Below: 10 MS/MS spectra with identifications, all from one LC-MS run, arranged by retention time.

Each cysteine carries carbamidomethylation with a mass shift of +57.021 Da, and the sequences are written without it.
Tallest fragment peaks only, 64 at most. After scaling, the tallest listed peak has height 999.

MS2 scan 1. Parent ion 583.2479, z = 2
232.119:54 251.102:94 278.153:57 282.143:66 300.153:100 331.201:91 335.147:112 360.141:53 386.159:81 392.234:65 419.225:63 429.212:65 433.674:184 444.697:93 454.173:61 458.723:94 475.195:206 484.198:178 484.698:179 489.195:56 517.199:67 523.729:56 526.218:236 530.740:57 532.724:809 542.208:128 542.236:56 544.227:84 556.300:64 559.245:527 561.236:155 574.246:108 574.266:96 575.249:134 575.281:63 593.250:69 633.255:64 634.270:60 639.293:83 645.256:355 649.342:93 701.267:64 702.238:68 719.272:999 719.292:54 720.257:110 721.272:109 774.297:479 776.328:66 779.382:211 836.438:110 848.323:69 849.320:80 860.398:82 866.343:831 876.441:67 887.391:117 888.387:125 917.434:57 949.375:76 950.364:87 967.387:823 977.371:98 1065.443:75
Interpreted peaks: 719.272 = y(5), 866.343 = y(6), 967.387 = y(7), 532.724 = y(8)++, 559.245 = y(4), 475.195 = y(7)-H2O++, 433.674 = y(6)++, 484.698 = y(7)++ isotope, 484.198 = y(7)++, 542.208 = y(4)-NH3, 335.147 = y(2), 574.246 = p-H2O++, 300.153 = b(3), 950.364 = y(7)-NH3, 849.320 = y(6)-NH3, 949.375 = y(7)-H2O, 848.323 = y(6)-H2O, 702.238 = y(5)-NH3, 282.143 = b(3)-H2O, 429.212 = b(4)-H2O, 701.267 = y(5)-H2O, 360.141 = y(5)++
Peptide candidates:
1. TPTFCSHCR	99%
Monoisotopic mass: 1164.4804 Da; Measured neutral mass: 1164.481 Da

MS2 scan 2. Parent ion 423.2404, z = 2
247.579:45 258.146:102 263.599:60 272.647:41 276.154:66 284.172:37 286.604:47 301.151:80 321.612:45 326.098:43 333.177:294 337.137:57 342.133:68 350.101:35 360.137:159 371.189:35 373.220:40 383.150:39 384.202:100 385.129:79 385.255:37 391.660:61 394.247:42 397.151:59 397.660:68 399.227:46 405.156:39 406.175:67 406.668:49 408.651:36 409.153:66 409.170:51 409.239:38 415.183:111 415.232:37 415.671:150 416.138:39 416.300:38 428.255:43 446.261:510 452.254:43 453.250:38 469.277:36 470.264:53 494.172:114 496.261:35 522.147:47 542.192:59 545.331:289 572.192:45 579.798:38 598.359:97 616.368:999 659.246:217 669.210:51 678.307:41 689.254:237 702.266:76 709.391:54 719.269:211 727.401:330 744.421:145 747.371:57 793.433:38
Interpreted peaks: 616.368 = y(6), 446.261 = y(4), 727.401 = y(7)-NH3, 333.177 = y(3), 545.331 = y(5), 744.421 = y(7), 258.146 = y(2)-H2O, 598.359 = y(6)-H2O, 301.151 = b(3), 276.154 = y(2), 399.227 = internal VLGE, 428.255 = y(4)-H2O
Peptide candidates:
1. TQAVLGEK	99%
Monoisotopic mass: 844.4654 Da; Measured neutral mass: 844.466 Da

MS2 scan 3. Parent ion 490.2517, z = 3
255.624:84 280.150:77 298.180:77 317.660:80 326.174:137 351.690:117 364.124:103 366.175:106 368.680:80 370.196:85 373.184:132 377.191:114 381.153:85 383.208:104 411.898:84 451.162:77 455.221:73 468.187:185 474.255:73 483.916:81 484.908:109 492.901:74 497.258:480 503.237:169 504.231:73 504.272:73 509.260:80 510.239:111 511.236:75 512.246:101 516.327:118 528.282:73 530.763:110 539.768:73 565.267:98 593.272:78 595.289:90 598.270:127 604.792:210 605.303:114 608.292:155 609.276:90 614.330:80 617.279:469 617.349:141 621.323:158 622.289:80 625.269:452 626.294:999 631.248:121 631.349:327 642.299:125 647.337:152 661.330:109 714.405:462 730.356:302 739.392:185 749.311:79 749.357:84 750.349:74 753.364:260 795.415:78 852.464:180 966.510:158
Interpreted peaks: 626.294 = y(5), 497.258 = y(4), 617.279 = b(5), 730.356 = b(6), 739.392 = y(6), 852.464 = y(7), 503.237 = b(4), 966.510 = y(8), 608.292 = y(5)-H2O, 366.175 = b(3), 383.208 = y(3), 609.276 = y(5)-NH3, 370.196 = y(6)++, 381.153 = internal ENH
Peptide candidates:
1. DLHHNLIENHAR	99%
Monoisotopic mass: 1467.7331 Da; Measured neutral mass: 1467.733 Da

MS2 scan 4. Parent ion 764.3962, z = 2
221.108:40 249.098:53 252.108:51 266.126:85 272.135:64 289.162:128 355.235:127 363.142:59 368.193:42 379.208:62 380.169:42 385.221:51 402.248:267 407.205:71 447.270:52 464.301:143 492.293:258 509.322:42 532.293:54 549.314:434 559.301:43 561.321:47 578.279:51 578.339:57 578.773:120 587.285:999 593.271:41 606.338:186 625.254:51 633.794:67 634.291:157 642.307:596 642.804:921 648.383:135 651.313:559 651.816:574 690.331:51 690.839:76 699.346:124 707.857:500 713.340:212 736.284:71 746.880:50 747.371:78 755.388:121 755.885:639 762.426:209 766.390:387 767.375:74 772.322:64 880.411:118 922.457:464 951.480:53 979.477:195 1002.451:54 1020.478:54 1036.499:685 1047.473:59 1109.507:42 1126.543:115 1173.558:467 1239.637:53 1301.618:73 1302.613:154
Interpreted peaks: 587.285 = y(9)++, 642.804 = y(10)-NH3++, 1036.499 = y(8), 755.885 = p-NH3++, 651.816 = y(10)++ isotope, 651.313 = y(10)++, 707.857 = y(11)++, 1173.558 = y(9), 922.457 = y(7), 549.314 = y(4), 402.248 = y(3), 492.293 = b(4), 762.426 = y(6), 979.477 = b(8), 606.338 = b(5), 464.301 = a(4), 648.383 = y(5), 289.162 = y(2), 355.235 = b(3), 699.346 = y(11)-NH3++, 755.388 = p-H2O++, 578.773 = y(9)-NH3++, 880.411 = b(7), 1126.543 = b(9), 266.126 = internal QH, 1301.618 = y(10), 272.135 = y(2)-NH3, 379.208 = internal LQH, 578.339 = a(5), 532.293 = y(4)-NH3, 951.480 = a(8), 1239.637 = b(10), 252.108 = internal HN, 385.221 = y(3)-NH3, 380.169 = internal QHN
Peptide candidates:
1. ILQHNCNVFINR	99%
Monoisotopic mass: 1526.7776 Da; Measured neutral mass: 1526.778 Da

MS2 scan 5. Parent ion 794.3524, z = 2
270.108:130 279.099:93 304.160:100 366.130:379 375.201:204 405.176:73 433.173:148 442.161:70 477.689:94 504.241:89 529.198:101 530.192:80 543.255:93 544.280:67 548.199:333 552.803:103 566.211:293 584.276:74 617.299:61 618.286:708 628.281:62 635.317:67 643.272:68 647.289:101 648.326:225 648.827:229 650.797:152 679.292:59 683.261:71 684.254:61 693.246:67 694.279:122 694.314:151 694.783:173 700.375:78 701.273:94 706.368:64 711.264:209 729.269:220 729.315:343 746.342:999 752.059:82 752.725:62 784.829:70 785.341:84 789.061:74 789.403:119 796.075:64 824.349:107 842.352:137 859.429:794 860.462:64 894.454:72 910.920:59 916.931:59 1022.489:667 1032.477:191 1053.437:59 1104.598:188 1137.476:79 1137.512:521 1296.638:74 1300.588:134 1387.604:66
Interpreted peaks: 746.342 = y(6), 859.429 = y(7), 618.286 = y(5), 1022.489 = y(8), 1137.512 = y(9), 366.130 = internal SYD, 729.315 = y(6)-NH3, 548.199 = b(5)-H2O, 566.211 = b(5), 729.269 = b(6), 711.264 = b(6)-H2O, 375.201 = y(3), 650.797 = y(10)++, 694.314 = y(11)++, 433.173 = b(4)-H2O, 842.352 = b(7), 1300.588 = y(10), 270.108 = b(3)-H2O, 824.349 = b(7)-H2O, 304.160 = y(2), 701.273 = a(6), 279.099 = internal YD, 504.241 = y(4), 785.341 = p-H2O++, 442.161 = internal YDY, 1387.604 = y(11)
Peptide candidates:
1. EASYDYLQNEAER	99%
Monoisotopic mass: 1586.6849 Da; Measured neutral mass: 1586.690 Da

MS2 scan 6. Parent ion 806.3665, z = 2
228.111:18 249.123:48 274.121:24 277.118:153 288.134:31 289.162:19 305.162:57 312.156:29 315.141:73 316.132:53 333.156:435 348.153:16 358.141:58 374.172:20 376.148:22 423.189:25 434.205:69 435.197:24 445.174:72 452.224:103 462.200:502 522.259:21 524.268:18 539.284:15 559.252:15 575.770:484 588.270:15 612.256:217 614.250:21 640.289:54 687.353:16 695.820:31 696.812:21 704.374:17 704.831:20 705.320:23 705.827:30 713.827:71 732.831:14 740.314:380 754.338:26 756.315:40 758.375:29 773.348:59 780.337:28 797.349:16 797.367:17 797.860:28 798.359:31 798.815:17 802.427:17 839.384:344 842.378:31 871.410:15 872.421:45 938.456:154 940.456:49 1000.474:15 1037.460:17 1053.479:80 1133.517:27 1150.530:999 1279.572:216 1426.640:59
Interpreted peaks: 1150.530 = y(9), 462.200 = b(4), 575.770 = y(9)++, 333.156 = b(3), 740.314 = y(5), 839.384 = y(6), 612.256 = y(4), 1279.572 = y(10), 938.456 = y(7), 277.118 = internal FE, 452.224 = y(3), 1053.479 = y(8), 315.141 = b(3)-H2O, 445.174 = b(4)-NH3, 713.827 = y(11)++, 434.205 = a(4), 1426.640 = y(11), 773.348 = b(7), 305.162 = a(3), 640.289 = y(10)++, 316.132 = b(3)-NH3, 249.123 = internal FE-CO, 872.421 = b(8), 756.315 = b(7)-NH3, 798.359 = p-NH3++ isotope, 705.827 = y(11)-NH3++ isotope, 312.156 = internal PDV, 797.860 = p-NH3++, 1133.517 = y(9)-NH3, 435.197 = y(3)-NH3, 705.320 = y(11)-NH3++, 374.172 = internal FEP, 289.162 = y(2), 797.367 = p-H2O++, 348.153 = internal AFE, 1000.474 = b(9), 559.252 = b(5), 539.284 = internal PDVVQ
Peptide candidates:
1. NAFEPDVVQCYNR	99%
Monoisotopic mass: 1610.7147 Da; Measured neutral mass: 1610.718 Da

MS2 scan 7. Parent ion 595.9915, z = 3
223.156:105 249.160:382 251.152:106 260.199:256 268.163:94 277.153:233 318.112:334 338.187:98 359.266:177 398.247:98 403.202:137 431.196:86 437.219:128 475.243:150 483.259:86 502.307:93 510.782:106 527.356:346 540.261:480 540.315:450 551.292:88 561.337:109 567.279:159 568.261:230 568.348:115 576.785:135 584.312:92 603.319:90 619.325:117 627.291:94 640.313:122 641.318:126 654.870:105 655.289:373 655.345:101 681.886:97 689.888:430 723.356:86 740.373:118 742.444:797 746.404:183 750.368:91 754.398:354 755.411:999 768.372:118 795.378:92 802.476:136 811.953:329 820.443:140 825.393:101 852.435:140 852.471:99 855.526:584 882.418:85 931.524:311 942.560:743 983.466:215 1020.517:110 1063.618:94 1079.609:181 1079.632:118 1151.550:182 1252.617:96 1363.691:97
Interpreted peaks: 755.411 = y(15)++, 742.444 = y(8), 942.560 = y(10), 855.526 = y(9), 540.315 = y(11)++, 689.888 = y(14)++, 249.160 = a(2), 527.356 = y(5), 318.112 = internal MAD, 811.953 = y(16)++, 260.199 = y(2), 277.153 = b(2), 746.404 = y(15)-H2O++, 359.266 = y(3), 820.443 = b(16)++, 1079.632 = y(11), 251.152 = internal LH, 223.156 = internal LH-CO, 431.196 = internal LMAD
Peptide candidates:
1. YLMADLHSIGGTPAVLK	99%
Monoisotopic mass: 1784.9495 Da; Measured neutral mass: 1784.953 Da

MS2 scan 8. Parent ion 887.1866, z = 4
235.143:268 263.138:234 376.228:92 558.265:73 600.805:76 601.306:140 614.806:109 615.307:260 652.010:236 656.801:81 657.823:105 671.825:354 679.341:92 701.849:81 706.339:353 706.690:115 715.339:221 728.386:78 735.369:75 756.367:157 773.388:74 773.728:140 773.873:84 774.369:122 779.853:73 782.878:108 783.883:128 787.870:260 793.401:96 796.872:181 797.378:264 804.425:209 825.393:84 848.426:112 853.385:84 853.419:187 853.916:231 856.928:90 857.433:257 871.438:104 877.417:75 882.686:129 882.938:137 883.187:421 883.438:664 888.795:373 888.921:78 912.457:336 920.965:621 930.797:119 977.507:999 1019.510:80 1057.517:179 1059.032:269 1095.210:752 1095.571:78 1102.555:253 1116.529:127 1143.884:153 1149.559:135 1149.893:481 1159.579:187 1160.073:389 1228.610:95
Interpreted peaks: 977.507 = y(16)++, 1095.210 = y(27)+++, 883.438 = p-NH3++++ 2nd isotope, 920.965 = y(15)++, 1149.893 = y(28)+++ isotope, 883.187 = p-NH3++++ isotope, 1160.073 = y(19)++ isotope, 671.825 = b(11)++, 706.339 = y(17)+++, 912.457 = y(15)-NH3++, 1059.032 = y(17)++, 235.143 = a(2), 797.378 = b(13)++ isotope, 787.870 = b(13)-H2O++, 1102.555 = y(18)++, 652.010 = y(16)+++, 263.138 = b(2), 715.339 = b(12)++, 853.419 = b(7), 1159.579 = y(19)++, 796.872 = b(13)++, 1057.517 = y(26)+++, 756.367 = b(6), 601.306 = b(5)-H2O, 773.728 = y(19)+++ isotope, 882.938 = p-NH3++++, 1149.559 = y(28)+++, 882.686 = p-H2O++++, 783.883 = y(13)-H2O++, 930.797 = y(23)+++, 848.426 = y(14)-NH3++, 614.806 = b(10)++, 1228.610 = b(10), 376.228 = b(3), 856.928 = y(14)++, 1019.510 = y(25)+++, 735.369 = y(18)+++, 773.388 = y(19)+++, 558.265 = b(9)++
Peptide candidates:
1. VYLNEHPDFLNSYIQQNVHSDTIEQWISR	90%
Monoisotopic mass: 3544.7011 Da; Measured neutral mass: 3544.717 Da

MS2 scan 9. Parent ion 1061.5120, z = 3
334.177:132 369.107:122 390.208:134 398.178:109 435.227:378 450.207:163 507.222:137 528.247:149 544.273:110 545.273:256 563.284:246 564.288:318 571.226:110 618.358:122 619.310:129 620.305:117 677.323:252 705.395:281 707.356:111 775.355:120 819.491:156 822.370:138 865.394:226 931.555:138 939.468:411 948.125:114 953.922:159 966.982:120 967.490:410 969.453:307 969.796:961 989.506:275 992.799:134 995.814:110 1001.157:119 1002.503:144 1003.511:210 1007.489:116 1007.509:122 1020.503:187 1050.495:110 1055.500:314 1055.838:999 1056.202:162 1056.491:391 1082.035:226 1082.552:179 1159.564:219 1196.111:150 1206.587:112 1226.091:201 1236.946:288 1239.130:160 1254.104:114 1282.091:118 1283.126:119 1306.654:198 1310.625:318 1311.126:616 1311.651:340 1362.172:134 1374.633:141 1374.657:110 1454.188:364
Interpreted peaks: 1055.838 = p-NH3+++, 1311.126 = y(26)++ isotope, 435.227 = b(4), 1310.625 = y(26)++, 1055.500 = p-H2O+++, 705.395 = y(6), 545.273 = b(5)-H2O, 677.323 = b(7), 563.284 = b(5), 865.394 = b(9), 1159.564 = y(22)++, 1002.503 = y(19)++, 931.555 = y(8), 334.177 = b(3), 618.358 = y(5), 966.982 = y(18)++, 1282.091 = y(25)++, 620.305 = b(6), 1374.657 = y(27)++
Peptide candidates:
1. YIGTQGGGMDQAASCLAHSGSAMLISFNPLK	90%
Monoisotopic mass: 3181.4995 Da; Measured neutral mass: 3181.514 Da

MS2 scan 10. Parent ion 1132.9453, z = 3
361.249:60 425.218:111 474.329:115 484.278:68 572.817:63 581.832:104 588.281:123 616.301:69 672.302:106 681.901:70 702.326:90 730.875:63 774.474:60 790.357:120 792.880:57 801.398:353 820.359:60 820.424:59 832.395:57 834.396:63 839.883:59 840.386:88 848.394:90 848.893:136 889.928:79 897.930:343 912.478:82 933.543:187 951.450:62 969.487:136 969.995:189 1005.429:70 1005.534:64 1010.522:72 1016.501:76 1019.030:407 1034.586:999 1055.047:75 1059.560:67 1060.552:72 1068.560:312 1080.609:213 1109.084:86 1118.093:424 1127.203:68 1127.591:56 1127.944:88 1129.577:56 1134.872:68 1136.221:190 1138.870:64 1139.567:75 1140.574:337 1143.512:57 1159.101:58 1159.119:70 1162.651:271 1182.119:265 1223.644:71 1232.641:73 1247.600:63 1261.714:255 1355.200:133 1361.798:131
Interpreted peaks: 1034.586 = y(9), 1118.093 = b(20)++, 1019.030 = b(18)++, 1068.560 = b(19)++, 1162.651 = y(10), 1182.119 = b(21)++, 1261.714 = y(11), 1080.609 = b(9), 969.995 = b(17)++ isotope, 933.543 = b(8), 969.487 = b(17)++, 474.329 = y(4), 672.302 = internal PMTNEV, 581.832 = y(10)++, 1109.084 = b(20)-H2O++, 1232.641 = y(22)++, 1010.522 = b(18)-NH3++, 1223.644 = y(22)-H2O++, 1059.560 = b(19)-H2O++, 572.817 = y(10)-H2O++, 361.249 = y(3), 774.474 = y(7), 1159.101 = y(21)++
Peptide candidates:
1. KLIQTYSVFPMTNEVADVVVQPYNSVLTLK	90%
Monoisotopic mass: 3395.8051 Da; Measured neutral mass: 3395.814 Da

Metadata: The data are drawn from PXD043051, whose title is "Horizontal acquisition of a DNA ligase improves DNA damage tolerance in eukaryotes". Source species: Adineta vaga. Soluble protein extraction by Dounce lysis, dialysis, FASP tryptic digestion, nanoUHPLC (C18 25 cm) on timsTOF Pro (Bruker) nanoLC-MS/MS. Sample conditions: material: whole animal soluble protein extract. Cleavage enzyme: trypsin. These spectra were measured on timsTOF Pro.